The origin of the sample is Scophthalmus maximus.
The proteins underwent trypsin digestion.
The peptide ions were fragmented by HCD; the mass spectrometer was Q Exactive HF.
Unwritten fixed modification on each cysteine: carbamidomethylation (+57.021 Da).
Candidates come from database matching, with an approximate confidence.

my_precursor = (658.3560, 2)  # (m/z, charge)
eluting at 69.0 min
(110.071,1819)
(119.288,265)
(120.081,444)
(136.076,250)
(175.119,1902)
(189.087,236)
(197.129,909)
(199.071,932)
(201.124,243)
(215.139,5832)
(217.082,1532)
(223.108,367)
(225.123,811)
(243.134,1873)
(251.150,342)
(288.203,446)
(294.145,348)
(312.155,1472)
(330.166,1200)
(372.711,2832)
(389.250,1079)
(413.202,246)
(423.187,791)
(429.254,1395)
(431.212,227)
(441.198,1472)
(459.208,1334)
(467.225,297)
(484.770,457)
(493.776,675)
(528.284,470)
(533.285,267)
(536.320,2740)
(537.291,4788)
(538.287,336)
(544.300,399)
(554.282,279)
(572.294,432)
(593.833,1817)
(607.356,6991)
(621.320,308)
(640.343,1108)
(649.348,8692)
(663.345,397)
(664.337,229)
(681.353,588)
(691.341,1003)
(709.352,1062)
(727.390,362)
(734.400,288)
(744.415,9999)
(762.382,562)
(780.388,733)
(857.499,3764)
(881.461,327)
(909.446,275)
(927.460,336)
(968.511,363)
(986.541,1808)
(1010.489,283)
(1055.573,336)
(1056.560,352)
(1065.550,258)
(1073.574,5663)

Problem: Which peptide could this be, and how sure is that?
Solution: ELSELHAFTLR
Estimated probability: 0.99
Could also be: none in contention

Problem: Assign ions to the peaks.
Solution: y1 (175.119); y2 (288.203); y3 (389.250); y4 (536.320); y5 (607.356); y6 (744.415); y6^2+ (372.711); y7 (857.499); y7^2+ (429.254); y8 (986.541); y8^2+ (493.776); y9 (1073.574); y9^2+ (537.291); y10^2+ (593.833); b2 (243.134); b3 (330.166); b4 (459.208); b5 (572.294); b6 (709.352); b7 (780.388); b8 (927.460); y6-17 (727.390); y8-18^2+ (484.770); y9-18 (1055.573); y9-18^2+ (528.284); b2-18 (225.123); b3-18 (312.155); b4-18 (441.198); b5-18 (554.282); b6-18 (691.341); b7-18 (762.382); b8-18 (909.446); b9-18 (1010.489); a2 (215.139); a4 (431.212); a5 (544.300); a6 (681.353); parent-18^2+ (649.348); int. SE-28 (189.087); int. SE-18 (199.071); int. LS (201.124); int. SE (217.082); int. LH (251.150); int. SELH (467.225); imm H (110.071); imm F (120.081)

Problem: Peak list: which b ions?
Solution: b2, b3, b4, b5, b6, b7 and b8.

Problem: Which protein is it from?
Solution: Alpha-type globin isoform 2 (SMAX5B_020868, A0A2U9CRB9), residues 85 to 95.

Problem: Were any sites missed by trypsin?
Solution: It has none.

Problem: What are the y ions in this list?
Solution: y1, y2, y3, y4, y5, y6, y7, y8, y9 and y10.